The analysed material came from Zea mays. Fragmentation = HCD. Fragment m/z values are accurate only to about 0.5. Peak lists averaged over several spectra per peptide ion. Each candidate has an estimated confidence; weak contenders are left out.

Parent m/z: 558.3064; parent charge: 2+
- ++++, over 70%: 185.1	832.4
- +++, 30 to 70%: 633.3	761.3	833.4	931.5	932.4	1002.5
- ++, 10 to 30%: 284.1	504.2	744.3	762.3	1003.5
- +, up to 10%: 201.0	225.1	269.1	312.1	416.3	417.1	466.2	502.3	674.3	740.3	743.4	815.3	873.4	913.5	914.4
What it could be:
1. IAVAQESLER (99%)
Formula: C47H82N14O17
Bonds covered: 7 of 9
Order taken from the database: L8-R10
Peak assignments: b2 (185.1) | b3 (284.1) | y3 (417.1) | y4 (504.2) | y5 (633.3) | y6-H2O (743.4) | y6-NH3 (744.3) | y6 (761.3) | y6 13C (762.3) | y7-NH3 (815.3) | y7 (832.4) | y7 13C (833.4) | y8-NH3 (914.4) | y8 (931.5) | y8 13C (932.4) | y9 (1002.5) | y9 13C (1003.5)